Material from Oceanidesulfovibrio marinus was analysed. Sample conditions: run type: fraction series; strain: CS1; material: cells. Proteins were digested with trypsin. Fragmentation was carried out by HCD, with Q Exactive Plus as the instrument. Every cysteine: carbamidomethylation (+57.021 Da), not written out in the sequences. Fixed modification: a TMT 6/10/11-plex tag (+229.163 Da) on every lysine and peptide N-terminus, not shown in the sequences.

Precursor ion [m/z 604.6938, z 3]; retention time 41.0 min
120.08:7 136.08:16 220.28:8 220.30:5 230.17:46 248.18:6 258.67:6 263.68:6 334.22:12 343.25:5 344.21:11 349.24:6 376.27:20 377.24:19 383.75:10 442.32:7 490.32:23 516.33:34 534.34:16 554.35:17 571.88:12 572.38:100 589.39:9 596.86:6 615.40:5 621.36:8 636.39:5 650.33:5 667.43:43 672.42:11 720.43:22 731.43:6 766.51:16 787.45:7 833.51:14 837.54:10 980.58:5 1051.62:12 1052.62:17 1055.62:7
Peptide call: NPLLVASTDGVGT(-18.01)K
Match probability: 75%
Fragment ions: 230.17 [whole tag] | 258.67 [y3^2+] | 344.21 [b1] | 376.27 [y1] | 516.33 [y3] | 554.35 [b3] | 615.40 [y4] | 667.43 [b4] | 672.42 [y5] | 766.51 [b5] | 787.45 [y6] | 837.54 [b6]